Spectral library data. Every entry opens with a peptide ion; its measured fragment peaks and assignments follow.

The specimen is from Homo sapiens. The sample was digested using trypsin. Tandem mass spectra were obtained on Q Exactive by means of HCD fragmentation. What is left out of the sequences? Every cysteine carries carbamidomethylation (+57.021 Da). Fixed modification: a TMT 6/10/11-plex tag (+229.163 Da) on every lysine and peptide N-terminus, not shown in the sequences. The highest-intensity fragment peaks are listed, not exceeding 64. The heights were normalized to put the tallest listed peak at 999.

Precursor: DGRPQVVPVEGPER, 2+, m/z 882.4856
158.093 75 y1-NH3
171.076 89
175.119 522 y1
176.160 89
178.185 362
178.191 724
185.071 996
197.103 93
226.119 75
227.103 68
230.170 435 whole tag
248.181 132
269.092 59
284.124 64 int EGP
286.151 87 y2-H2O
289.207 75
317.203 98 a1
325.188 80 int PQV
334.229 791
345.198 90 b1
384.188 93 y3-NH3
387.200 59
404.226 91
441.210 93 y4-NH3
458.236 617 y4
516.299 240
518.293 256
541.294 143 b3-NH3
543.221 71
558.323 120 b3
589.350 58 b9^2+
619.346 72
653.870 64 b10^2+
710.390 999 y13^2+
715.852 89
735.382 65
766.410 70 b5-NH3
783.401 206 y7
787.443 68
850.423 214
852.472 168
861.474 105
865.470 164 b6-NH3
873.483 103 parent-H2O^2+
873.973 724 parent-NH3^2+
888.492 441
934.548 102
953.576 134
962.544 71
964.543 111 b7-NH3
981.548 58
1003.521 87
1019.563 58
1122.462 57
1145.596 84
1149.697 91
1202.614 95
1206.649 495 y11
1246.641 499
1278.742 134 a10
1301.640 59
1306.732 120 b10
1430.705 269
1561.855 109
Probability correct: 99%